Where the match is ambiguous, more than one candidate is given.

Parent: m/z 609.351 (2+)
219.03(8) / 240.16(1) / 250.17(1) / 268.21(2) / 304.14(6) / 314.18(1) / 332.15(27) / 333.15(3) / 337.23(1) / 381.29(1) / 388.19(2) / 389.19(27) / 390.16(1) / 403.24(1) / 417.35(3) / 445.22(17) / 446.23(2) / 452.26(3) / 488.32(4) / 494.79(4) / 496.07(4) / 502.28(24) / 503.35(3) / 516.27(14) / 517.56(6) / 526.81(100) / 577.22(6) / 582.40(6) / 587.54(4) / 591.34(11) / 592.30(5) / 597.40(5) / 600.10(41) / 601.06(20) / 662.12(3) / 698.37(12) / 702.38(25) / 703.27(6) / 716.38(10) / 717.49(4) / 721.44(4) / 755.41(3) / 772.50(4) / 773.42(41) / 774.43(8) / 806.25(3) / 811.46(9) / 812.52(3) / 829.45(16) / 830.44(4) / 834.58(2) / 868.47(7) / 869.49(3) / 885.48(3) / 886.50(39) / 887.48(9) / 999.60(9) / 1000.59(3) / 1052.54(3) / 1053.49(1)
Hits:
1. M(ox)ALLATVLGR(+10)F - firm, 99%
Modifications: oxidation on M1 and a heavy SILAC label on R10 | Formula: C49[13C]6H94N10[15N]4O14S | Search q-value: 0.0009 | Protein: Multifunctional protein CAD (CAD, P27708) | Protein positions: 2215-2225
Peak annotations:
219.03(8) b2 / 240.16(1) unknown / 250.17(1) unknown / 268.21(2) unknown / 304.14(6) a3 / 314.18(1) unknown / 332.15(27) b3 or y2 / 333.15(3) unknown / 337.23(1) unknown / 381.29(1) unknown / 388.19(2) unknown / 389.19(27) y3 / 390.16(1) y3 isotope / 403.24(1) unknown / 417.35(3) a4 / 445.22(17) b4 / 446.23(2) b4 isotope / 452.26(3) unknown / 488.32(4) a5 / 494.79(4) unknown / 496.07(4) unknown / 502.28(24) y4 / 503.35(3) y4 isotope / 516.27(14) b5 / 517.56(6) unknown / 526.81(100) b10^2+ or y10-H2O^2+ / 577.22(6) unknown / 582.40(6) unknown / 587.54(4) unknown / 591.34(11) unknown / 592.30(5) unknown / 597.40(5) unknown / 600.10(41) precursor-H2O^2+ / 601.06(20) unknown / 662.12(3) unknown / 698.37(12) b7-H2O / 702.38(25) y6 / 703.27(6) y6 isotope / 716.38(10) b7 / 717.49(4) b7 isotope / 721.44(4) unknown / 755.41(3) y7-H2O / 772.50(4) unknown / 773.42(41) y7 / 774.43(8) y7 isotope / 806.25(3) unknown / 811.46(9) b8-H2O / 812.52(3) b8-H2O isotope / 829.45(16) b8 / 830.44(4) b8 isotope / 834.58(2) unknown / 868.47(7) unknown / 869.49(3) unknown / 885.48(3) unknown / 886.50(39) y8 / 887.48(9) y8 isotope / 999.60(9) y9 / 1000.59(3) y9 isotope / 1052.54(3) b10 / 1053.49(1) b10 isotope

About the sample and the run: The sample under study is from Homo sapiens. The study searches for cellular proteins that bind the interferon-induced antiviral protein MX2 in human 293T cells. Tagged MX2, MX1, the MX2 R11-13A mutant, GFP or GFP fused to the MX2 amino-terminal domain, or empty vector were over-expressed in cells labelled by 3-plex SILAC, affinity purified, pooled and compared by binding protein ratios. Recorded for this sample: strain: 293T; material: cell lysate; extract: streptavidin affinity purification. Protease used: trypsin. Data acquired on LTQ Orbitrap Velos. MS2 resolution: low (0.5 m/z tolerance).